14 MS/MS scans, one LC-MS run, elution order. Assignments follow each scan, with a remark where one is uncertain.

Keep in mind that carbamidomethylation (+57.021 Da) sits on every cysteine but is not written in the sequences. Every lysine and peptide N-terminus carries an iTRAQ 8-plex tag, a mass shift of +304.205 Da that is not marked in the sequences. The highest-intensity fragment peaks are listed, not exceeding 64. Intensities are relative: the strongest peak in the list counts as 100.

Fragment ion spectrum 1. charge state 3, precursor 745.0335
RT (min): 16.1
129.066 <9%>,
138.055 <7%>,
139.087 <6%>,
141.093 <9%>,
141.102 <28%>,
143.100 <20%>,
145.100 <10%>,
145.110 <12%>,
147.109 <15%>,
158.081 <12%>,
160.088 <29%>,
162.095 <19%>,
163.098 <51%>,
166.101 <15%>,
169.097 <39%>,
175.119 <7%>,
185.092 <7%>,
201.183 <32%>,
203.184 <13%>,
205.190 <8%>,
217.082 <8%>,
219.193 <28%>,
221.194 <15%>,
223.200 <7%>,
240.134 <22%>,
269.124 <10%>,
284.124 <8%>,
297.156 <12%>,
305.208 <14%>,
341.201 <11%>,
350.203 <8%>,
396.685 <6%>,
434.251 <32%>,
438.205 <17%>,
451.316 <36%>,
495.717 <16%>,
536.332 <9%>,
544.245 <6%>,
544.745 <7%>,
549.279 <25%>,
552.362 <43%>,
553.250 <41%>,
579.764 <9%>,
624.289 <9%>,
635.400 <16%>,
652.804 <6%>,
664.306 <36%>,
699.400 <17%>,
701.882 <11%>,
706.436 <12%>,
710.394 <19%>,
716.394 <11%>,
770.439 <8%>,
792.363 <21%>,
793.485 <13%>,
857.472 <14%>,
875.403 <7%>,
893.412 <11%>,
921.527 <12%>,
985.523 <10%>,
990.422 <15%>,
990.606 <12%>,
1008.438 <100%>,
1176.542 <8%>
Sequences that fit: {"EDDQTDPAAGASAM(ox)TK with an M+1 precursor": "99%"}
Calculated monoisotopic mass: 2231.0837 Da
Taxon: Microcystis aeruginosa
Precursor neutral mass: 2232.079 Da (M+1 peak)
Ion assignments: 1008.438: b6, 552.362: y2, 451.316: y1, 664.306: b3, 434.251: b1, 549.279: b2, 240.134: PAA internal, 792.363: b4, 699.400: y3, 635.400: y3-64, 990.422: b6-18, 857.472: y5, 297.156: PAAG internal, 921.527: y7-64, 706.436: y4-64, 893.412: b5, 341.201: y3-18^2+, 985.523: y7, 770.439: y4, 284.124: DPA internal, 350.203: y3^2+, 875.403: b5-18

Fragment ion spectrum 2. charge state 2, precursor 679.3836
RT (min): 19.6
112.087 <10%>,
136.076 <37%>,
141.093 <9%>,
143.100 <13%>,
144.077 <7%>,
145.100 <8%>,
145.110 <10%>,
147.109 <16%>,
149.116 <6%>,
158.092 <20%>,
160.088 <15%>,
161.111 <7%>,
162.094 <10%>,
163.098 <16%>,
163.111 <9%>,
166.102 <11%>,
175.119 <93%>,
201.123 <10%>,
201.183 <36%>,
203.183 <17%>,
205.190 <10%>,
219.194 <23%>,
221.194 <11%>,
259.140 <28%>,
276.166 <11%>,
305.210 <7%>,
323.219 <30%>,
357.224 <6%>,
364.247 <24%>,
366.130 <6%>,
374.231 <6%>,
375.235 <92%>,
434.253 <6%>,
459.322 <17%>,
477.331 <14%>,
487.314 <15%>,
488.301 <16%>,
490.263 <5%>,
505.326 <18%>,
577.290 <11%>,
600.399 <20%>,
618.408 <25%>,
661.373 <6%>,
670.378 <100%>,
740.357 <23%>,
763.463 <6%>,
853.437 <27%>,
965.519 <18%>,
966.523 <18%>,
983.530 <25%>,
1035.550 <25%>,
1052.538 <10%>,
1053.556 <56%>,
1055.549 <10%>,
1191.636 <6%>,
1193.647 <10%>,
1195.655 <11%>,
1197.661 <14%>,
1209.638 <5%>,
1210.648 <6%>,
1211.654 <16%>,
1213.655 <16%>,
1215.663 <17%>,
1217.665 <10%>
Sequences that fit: {"SLLYSDVTR": "99%"}
Calculated monoisotopic mass: 1356.7556 Da
Mass error: -2.2 ppm
Taxon: Microcystis aeruginosa
Precursor neutral mass: 1356.753 Da
Ion assignments: 670.378: precursor-18^2+, 175.119: y1, 375.235: y3, 136.076: imm Y, 259.140: y2-17, 853.437: y7, 618.408: b3, 983.530: b6, 364.247: a1, 740.357: y6, 600.399: b3-18, 158.092: y1-17, 966.523: y8, 965.519: b6-18, 505.326: b2, 487.314: b2-18, 477.331: a2, 276.166: y2, 577.290: y5, 201.123: VT internal, 112.087: imm R-17, 305.210: tag ion, 366.130: YSD internal, 763.463: b4-18, 357.224: y3-18, 490.263: y4

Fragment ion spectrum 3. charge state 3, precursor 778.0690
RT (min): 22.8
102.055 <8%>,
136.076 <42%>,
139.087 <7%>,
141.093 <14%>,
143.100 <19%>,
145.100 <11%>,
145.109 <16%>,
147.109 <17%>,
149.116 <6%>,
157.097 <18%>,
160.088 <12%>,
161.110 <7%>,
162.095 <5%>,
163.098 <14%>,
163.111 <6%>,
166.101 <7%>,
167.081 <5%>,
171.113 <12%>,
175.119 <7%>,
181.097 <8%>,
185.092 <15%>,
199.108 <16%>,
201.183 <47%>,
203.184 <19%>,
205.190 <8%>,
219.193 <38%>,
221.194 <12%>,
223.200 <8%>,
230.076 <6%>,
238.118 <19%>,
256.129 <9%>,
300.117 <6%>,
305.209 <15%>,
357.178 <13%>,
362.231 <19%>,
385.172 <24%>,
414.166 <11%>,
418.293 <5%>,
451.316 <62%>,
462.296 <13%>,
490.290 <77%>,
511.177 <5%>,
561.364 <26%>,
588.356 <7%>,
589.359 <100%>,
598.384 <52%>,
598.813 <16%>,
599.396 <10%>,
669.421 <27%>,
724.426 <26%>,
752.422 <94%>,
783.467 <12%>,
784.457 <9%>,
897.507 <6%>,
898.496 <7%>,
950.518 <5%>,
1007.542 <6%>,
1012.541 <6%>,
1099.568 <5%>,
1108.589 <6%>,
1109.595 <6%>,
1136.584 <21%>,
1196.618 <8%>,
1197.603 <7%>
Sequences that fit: {"GQVYPTGEPSN(deam)NNAFK": "55%", "GQVYPTGEPSNN(deam)NAFK": "25%", "GQVYPTGEPSNNN(deam)AFK": "15%"}
The peaks do not settle the modification site.
Taxon: Microcystis aeruginosa
Precursor neutral mass: 2331.185 Da
Ion assignments (best match): 589.359: b3, 752.422: b4, 490.290: b2, 451.316: y1, 598.384: y2, 136.076: imm Y, 669.421: y3, 561.364: a3, 724.426: a4, 385.172: PTGE internal, 1136.584: b8, 238.118: PTG-18 internal, 362.231: b1, 157.097: PS-28 internal, 598.813: y8^2+, 199.108: PT internal, 305.209: tag ion, 185.092: PS internal, 462.296: a2, 171.113: PT-28 internal, 783.467: y4, 256.129: PTG internal, 1196.618: y8, 181.097: PT-18 internal, 102.055: imm E, 1007.542: b7, 300.117: PSN(deam) internal, 1109.595: a8 isotope, 897.507: y5, 1108.589: a8, 1012.541: y6, 230.076: N(deam)N internal, 1099.568: y7, 167.081: PS-18 internal, 950.518: b6

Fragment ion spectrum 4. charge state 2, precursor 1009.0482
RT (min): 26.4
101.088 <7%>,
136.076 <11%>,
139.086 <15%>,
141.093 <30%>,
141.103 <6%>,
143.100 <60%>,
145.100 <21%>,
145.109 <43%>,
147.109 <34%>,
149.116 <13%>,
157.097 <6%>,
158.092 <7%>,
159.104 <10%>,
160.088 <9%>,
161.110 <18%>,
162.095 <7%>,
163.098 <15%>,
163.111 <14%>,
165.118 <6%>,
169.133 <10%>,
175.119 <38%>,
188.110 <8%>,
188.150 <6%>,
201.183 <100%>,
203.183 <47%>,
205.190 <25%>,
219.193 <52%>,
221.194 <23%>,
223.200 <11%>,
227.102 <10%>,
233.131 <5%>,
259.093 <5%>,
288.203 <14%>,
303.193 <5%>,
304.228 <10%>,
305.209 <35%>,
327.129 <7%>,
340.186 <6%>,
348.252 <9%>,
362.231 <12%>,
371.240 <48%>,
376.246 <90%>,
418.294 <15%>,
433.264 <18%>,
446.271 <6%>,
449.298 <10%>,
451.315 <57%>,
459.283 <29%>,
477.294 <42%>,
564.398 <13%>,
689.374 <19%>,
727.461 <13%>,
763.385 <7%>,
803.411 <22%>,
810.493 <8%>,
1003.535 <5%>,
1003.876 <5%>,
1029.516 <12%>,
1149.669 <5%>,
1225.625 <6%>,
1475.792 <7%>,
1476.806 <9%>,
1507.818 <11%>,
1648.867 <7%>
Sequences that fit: {"ATPDNPELM(ox)YLK with an M+1 precursor": "99%"}
Calculated monoisotopic mass: 2015.0859 Da
Taxon: Microcystis aeruginosa
Precursor neutral mass: 2016.082 Da (M+1 peak)
Ion assignments: 376.246: b1, 451.315: y1, 477.294: b2, 305.209: tag ion, 459.283: b2-18, 803.411: b5, 689.374: b4, 564.398: y2, 727.461: y3, 1029.516: b7, 136.076: imm Y, 449.298: a2, 348.252: a1, 1476.806: y10-64 isotope, 810.493: y4-64, 327.129: PDN internal, 1475.792: y10-64, 1225.625: b9-64, 340.186: PEL internal, 1149.669: y7-64

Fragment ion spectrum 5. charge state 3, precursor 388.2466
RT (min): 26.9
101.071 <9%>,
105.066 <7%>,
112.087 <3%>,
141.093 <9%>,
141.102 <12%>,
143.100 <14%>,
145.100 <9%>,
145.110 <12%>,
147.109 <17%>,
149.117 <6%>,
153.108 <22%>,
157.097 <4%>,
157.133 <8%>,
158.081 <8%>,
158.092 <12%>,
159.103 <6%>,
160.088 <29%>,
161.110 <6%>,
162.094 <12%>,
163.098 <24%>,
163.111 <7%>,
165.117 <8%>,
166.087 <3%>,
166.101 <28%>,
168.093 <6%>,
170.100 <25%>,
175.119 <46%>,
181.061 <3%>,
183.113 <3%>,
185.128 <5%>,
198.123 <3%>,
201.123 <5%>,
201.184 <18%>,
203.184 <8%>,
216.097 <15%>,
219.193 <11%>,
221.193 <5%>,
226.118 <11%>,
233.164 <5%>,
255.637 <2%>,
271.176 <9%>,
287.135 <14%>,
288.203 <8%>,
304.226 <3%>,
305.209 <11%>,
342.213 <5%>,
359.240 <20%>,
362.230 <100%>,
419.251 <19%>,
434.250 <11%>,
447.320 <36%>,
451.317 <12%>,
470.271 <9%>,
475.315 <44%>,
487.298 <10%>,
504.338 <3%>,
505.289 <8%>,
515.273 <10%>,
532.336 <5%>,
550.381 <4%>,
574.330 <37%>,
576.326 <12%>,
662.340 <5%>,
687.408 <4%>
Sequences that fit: {"GLLSQALR with an M+1 precursor": "99%"}
Calculated monoisotopic mass: 1160.7184 Da
Taxon: Microcystis aeruginosa
Precursor neutral mass: 1161.718 Da (M+1 peak)
Ion assignments: 362.230: b1, 175.119: y1, 475.315: b2, 574.330: y5, 447.320: a2, 359.240: y3, 216.097: SQ internal, 287.135: SQA internal, 158.092: y1-17, 487.298: y4, 101.071: imm Q, 271.176: y2-17, 470.271: y4-17, 288.203: y2, 157.133: AL-28 internal, 201.123: LS internal, 342.213: y3-17, 185.128: AL internal, 687.408: y6, 112.087: imm R-17, 183.113: LS-18 internal

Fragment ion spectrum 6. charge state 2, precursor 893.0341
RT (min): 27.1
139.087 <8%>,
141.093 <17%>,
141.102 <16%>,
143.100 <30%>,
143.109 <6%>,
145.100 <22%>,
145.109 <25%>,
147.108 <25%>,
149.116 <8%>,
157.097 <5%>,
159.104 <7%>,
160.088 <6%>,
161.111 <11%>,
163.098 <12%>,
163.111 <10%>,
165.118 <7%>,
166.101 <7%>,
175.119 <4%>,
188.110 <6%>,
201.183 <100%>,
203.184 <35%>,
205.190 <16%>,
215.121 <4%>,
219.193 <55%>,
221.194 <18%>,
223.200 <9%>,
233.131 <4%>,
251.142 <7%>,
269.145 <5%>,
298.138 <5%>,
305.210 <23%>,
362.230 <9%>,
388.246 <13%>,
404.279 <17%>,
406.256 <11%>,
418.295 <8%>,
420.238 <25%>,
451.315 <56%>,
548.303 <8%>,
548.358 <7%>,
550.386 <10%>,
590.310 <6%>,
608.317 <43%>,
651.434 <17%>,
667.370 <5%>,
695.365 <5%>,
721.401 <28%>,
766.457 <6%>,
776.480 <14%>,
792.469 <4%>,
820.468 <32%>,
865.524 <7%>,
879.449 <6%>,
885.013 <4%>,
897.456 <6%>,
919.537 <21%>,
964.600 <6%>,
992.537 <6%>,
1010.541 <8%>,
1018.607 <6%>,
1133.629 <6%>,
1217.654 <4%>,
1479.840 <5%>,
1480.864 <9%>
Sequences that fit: {"TSDLVVVDTVK with an M+1 precursor": "99%"}
Calculated monoisotopic mass: 1783.0552 Da
Taxon: Microcystis aeruginosa
Precursor neutral mass: 1784.054 Da (M+1 peak)
Ion assignments: 451.315: y1, 608.317: b3, 820.468: b5, 721.401: b4, 305.210: tag ion, 919.537: b6, 651.434: y3, 406.256: b1, 550.386: y2, 865.524: y5, 1018.607: b7, 964.600: y6, 1133.629: b8, 766.457: y4, 590.310: b3-18, 792.469: a5

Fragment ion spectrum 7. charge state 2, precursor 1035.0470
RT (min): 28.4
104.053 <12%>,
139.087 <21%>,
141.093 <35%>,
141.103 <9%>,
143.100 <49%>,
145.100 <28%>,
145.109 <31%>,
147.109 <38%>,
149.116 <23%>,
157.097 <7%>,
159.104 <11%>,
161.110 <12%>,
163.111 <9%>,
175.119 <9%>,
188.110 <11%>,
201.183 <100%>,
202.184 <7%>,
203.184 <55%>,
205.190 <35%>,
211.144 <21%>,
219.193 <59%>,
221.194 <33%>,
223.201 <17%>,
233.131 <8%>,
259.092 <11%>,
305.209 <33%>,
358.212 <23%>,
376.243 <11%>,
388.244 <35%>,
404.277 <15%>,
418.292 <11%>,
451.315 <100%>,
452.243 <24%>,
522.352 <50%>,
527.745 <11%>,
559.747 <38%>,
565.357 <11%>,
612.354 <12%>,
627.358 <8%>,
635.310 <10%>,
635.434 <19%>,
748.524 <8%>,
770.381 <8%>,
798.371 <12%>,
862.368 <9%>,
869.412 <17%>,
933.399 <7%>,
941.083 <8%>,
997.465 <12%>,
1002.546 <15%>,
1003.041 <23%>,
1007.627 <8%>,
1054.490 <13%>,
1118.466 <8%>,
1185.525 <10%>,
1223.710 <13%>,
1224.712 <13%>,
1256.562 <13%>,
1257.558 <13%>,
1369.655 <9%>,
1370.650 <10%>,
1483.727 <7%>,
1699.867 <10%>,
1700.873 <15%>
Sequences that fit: {"M(ox)CSYAQGMALIAK with an M+1 precursor": "99%"}
Calculated monoisotopic mass: 2067.0776 Da
Taxon: Microcystis aeruginosa
Precursor neutral mass: 2068.079 Da (M+1 peak)
Ion assignments: 451.315: y1, 522.352: y2, 305.209: tag ion, 452.243: b1, 1003.041: precursor-64^2+ isotope, 635.434: y3, 869.412: b5-64, 1002.546: precursor-64^2+, 1257.558: b9-64 isotope, 1256.562: b9-64, 1054.490: b7-64, 798.371: b4-64, 997.465: b6-64, 104.053: imm M, 1185.525: b8-64, 635.310: b3-64, 862.368: b4, 1007.627: y7, 1118.466: b7, 748.524: y4, 933.399: b5

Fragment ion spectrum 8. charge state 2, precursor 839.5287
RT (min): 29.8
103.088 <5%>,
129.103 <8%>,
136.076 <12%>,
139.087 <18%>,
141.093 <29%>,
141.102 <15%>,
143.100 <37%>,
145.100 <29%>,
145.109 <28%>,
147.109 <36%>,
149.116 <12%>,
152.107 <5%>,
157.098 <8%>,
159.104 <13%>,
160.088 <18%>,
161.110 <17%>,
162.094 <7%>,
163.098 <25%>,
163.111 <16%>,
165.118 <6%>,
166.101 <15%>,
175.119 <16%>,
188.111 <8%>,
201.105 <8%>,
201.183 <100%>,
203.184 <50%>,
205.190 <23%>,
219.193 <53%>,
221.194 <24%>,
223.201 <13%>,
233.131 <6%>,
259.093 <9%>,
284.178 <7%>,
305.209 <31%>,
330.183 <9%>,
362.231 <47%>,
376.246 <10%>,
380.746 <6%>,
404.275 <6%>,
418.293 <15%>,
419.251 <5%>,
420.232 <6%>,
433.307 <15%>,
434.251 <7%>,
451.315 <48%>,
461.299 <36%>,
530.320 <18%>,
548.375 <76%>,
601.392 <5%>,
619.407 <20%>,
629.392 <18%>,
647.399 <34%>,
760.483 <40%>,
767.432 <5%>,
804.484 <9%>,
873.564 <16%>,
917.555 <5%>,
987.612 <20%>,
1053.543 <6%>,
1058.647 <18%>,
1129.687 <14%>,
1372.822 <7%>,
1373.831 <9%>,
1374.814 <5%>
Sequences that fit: {"GVSVLLNAAPK with an M+1 precursor": "99%"}
Calculated monoisotopic mass: 1676.0446 Da
Taxon: Microcystis aeruginosa
Precursor neutral mass: 1677.043 Da (M+1 peak)
Ion assignments: 548.375: y2, 451.315: y1, 362.231: b1, 760.483: b5, 461.299: b2, 647.399: b4, 305.209: tag ion, 987.612: b7, 619.407: y3, 629.392: b4-18, 1058.647: b8, 530.320: b3-18, 873.564: b6, 433.307: a2, 1129.687: b9, 804.484: y5, 601.392: y3-18, 917.555: y6

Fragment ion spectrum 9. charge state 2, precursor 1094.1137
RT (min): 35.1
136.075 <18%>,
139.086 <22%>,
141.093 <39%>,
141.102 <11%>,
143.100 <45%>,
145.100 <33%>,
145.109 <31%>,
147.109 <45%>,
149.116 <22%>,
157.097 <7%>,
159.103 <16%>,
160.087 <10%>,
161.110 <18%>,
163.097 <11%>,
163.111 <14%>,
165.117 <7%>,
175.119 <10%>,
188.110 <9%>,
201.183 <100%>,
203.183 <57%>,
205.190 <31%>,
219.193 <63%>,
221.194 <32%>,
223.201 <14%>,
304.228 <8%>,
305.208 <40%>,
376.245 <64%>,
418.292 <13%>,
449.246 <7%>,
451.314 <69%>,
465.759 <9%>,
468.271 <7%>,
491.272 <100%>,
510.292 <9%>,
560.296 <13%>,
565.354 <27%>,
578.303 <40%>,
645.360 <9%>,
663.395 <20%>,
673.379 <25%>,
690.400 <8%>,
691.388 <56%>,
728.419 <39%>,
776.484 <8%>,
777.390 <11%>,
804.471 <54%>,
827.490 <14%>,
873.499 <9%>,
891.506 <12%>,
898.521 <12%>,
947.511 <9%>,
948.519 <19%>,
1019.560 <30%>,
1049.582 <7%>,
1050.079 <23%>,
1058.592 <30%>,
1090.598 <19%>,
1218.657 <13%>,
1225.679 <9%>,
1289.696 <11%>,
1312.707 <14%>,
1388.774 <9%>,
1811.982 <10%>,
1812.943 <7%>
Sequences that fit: {"SGGVGDVAYPLVSDLK with an M+2 precursor": "30%", "AGNASLEELVM(ox)ALHVRR with an M+1 precursor": "10%"}
Another sequence also explains some of the peaks.
Precursor neutral mass: 2186.213 Da (M+2 peak)
Ion assignments (best match): 451.314: y1, 948.519: b8 isotope, 136.075: imm Y, 777.390: b6, 947.511: b8

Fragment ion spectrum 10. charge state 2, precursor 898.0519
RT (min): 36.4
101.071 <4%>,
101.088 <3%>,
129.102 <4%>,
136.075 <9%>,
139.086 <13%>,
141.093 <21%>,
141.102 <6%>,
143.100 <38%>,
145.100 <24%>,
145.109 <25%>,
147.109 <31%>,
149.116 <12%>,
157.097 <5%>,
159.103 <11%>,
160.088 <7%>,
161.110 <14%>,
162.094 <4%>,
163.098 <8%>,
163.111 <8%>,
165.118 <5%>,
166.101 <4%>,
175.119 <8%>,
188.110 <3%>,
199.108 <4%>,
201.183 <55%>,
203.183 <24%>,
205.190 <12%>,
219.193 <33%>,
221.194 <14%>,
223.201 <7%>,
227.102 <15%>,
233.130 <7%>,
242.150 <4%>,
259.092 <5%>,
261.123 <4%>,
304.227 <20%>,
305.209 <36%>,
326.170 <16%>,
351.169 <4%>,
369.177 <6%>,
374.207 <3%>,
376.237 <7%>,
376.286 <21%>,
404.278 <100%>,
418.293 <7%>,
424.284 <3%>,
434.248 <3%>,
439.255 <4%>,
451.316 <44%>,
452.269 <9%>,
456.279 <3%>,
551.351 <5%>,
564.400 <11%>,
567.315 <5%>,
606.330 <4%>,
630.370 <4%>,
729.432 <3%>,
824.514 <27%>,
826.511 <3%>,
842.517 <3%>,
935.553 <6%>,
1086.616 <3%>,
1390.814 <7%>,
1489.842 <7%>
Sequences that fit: {"VPEVLQPYLK with an M+1 precursor": "99%"}
Calculated monoisotopic mass: 1793.0912 Da
Taxon: Microcystis aeruginosa
Precursor neutral mass: 1794.089 Da (M+1 peak)
Ion assignments: 404.278: b1, 451.316: y1, 305.209: tag ion, 824.514: y4, 376.286: a1, 326.170: PEV internal, 564.400: y2, 136.075: imm Y, 1390.814: y9, 935.553: y5-17, 630.370: b3, 101.071: imm Q, 439.255: PEVL internal, 374.207: PYL internal, 729.432: b4, 842.517: b5

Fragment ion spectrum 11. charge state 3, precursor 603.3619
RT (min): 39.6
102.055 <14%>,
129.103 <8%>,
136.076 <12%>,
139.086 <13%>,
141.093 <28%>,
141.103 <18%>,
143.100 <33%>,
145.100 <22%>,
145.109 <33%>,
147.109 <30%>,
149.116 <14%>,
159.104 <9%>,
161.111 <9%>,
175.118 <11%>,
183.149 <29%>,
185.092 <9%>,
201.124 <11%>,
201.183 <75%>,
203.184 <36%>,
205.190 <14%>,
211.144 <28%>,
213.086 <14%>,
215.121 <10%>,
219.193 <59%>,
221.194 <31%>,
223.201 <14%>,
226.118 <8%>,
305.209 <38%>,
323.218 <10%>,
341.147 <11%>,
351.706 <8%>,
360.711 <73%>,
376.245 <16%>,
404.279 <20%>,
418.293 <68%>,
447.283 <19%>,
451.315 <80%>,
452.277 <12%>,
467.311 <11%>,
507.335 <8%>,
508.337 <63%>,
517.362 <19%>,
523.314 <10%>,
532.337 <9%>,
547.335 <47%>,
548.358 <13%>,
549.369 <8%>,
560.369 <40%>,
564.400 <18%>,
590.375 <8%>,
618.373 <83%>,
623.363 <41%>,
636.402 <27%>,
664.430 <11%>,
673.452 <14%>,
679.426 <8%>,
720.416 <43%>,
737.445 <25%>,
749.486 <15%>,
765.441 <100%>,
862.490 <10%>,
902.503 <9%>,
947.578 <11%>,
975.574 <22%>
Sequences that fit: {"LEAFPLLPN(deam)GK": "90%"}
Calculated monoisotopic mass: 1807.0705 Da
Mass error: -3.7 ppm
Taxon: Microcystis aeruginosa
Precursor neutral mass: 1807.064 Da
Ion assignments: 765.441: b4, 618.373: b3, 451.315: y1, 360.711: y4^2+, 418.293: b1, 508.337: y2, 547.335: b2, 720.416: y4, 623.363: y3, 305.209: tag ion, 737.445: a4, 975.574: b6, 102.055: imm E, 947.578: a6, 862.490: b5, 590.375: a3

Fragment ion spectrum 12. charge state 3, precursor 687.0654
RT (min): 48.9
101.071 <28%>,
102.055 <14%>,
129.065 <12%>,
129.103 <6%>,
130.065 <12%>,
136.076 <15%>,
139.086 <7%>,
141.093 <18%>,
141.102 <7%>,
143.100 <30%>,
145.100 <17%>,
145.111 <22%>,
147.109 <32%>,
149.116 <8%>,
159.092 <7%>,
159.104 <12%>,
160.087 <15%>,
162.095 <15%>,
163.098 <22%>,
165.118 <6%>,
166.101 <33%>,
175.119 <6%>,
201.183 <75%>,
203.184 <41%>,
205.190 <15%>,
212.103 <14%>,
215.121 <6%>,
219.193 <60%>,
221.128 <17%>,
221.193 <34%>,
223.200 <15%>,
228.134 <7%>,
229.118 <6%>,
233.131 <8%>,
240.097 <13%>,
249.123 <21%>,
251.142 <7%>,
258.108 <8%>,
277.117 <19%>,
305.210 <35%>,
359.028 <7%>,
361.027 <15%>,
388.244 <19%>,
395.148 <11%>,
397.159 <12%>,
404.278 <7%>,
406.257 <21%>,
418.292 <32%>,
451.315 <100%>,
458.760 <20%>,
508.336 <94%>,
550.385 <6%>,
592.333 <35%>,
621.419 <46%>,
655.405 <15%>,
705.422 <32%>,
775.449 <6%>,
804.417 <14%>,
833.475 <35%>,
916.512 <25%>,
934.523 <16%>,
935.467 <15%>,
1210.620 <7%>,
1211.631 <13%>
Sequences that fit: {"TWLQTFEQVIGK with an M+1 precursor": "99%"}
Calculated monoisotopic mass: 2057.1771 Da
Taxon: Microcystis aeruginosa
Precursor neutral mass: 2058.174 Da (M+1 peak)
Ion assignments: 451.315: y1, 508.336: y2, 621.419: y3, 592.333: b2, 305.210: tag ion, 833.475: b4, 705.422: b3, 101.071: imm Q, 916.512: b5-18, 406.257: b1, 934.523: b5, 102.055: imm E, 159.092: imm W

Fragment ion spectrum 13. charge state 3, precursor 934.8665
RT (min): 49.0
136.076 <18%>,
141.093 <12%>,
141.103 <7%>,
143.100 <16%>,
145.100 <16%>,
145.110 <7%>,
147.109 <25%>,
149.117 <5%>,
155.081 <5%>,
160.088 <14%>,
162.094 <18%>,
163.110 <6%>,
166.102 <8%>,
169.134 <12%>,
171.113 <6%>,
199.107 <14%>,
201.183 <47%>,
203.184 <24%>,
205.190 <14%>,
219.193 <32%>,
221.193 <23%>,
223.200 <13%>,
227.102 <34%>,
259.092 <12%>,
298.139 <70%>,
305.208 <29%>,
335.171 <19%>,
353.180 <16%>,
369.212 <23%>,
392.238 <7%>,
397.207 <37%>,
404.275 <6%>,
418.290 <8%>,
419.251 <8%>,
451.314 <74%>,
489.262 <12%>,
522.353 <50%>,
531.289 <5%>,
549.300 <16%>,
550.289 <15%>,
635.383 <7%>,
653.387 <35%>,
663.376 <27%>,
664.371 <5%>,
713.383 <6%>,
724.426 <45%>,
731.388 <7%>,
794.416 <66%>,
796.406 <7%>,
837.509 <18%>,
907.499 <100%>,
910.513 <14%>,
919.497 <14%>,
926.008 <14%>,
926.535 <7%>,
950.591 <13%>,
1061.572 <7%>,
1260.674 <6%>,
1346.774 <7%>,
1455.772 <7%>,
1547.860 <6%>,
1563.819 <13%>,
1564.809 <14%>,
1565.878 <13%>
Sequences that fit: {"NMLMIPGPTPVPEAVLLAMAK with an M+1 precursor": "99%"}
Calculated monoisotopic mass: 2800.5878 Da
Taxon: Microcystis aeruginosa
Precursor neutral mass: 2801.578 Da (M+1 peak)
Ion assignments: 907.499: b5, 451.314: y1, 298.139: PEA internal, 794.416: b4, 522.353: y2, 724.426: y4, 397.207: VPEA internal, 653.387: y3, 305.208: tag ion, 663.376: b3, 837.509: y5, 549.300: PGPTPV internal, 353.180: PGPT internal, 550.289: b2, 950.591: y6, 419.251: b1, 635.383: a3, 1455.772: b11, 1061.572: b7, 1346.774: y10

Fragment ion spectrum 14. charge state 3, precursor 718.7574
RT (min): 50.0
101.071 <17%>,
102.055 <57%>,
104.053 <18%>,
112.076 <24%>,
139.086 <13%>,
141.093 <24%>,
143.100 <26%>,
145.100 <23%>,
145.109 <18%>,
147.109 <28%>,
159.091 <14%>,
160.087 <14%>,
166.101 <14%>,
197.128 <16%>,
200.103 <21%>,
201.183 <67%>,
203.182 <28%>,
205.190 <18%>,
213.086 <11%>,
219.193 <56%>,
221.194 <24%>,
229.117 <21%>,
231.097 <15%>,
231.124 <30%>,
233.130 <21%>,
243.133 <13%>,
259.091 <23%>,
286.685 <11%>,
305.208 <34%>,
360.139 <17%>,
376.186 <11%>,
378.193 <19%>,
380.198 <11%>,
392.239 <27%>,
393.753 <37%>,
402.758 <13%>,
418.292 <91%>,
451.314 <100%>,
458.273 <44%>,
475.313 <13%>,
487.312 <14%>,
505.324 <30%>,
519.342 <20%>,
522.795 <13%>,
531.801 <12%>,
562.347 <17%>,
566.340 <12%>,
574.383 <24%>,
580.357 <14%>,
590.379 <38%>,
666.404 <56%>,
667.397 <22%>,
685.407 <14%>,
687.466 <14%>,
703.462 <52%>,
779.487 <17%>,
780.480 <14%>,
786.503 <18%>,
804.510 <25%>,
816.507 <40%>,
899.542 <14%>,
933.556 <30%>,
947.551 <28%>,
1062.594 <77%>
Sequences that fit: {"ITALTEELAQLSQK with an M+1 precursor": "98%"}
Calculated monoisotopic mass: 2152.2565 Da
Taxon: Microcystis aeruginosa
Precursor neutral mass: 2153.250 Da (M+1 peak)
Ion assignments: 451.314: y1, 418.292: b1, 1062.594: b7, 102.055: imm E, 666.404: y3, 703.462: b4, 590.379: b3, 933.556: b6, 804.510: b5, 519.342: b2, 786.503: b5-18, 101.071: imm Q, 562.347: y2-17, 360.139: TEE internal, 779.487: y4

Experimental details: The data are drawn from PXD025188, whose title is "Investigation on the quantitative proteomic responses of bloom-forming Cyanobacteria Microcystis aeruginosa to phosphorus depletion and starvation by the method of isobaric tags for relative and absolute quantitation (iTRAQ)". The sample was prepared from Microcystis aeruginosa. The study asks how phosphorus limitation changes the proteome of the bloom-forming cyanobacterium Microcystis aeruginosa FACHB-905 and its microcystin production. Cultures were grown for 7 days at 5.4, 0.054 or 0 mg/L phosphorus, and biological replicates were combined in one 8-plex iTRAQ experiment. The runs are the 15 SCX fractions of that single labelled mixture. Sample conditions: strain: FACHB-905; material: cells; medium: BG-11 with varied phosphorus; time: 7 days; mixed conditions: phosphorus 5.4 mg/L (2 replicates), 0.054 mg/L (3 replicates), 0 mg/L (3 replicates); fraction: SCX fraction 5. Digest: trypsin. Data were collected with HCD fragmentation on Q Exactive HF.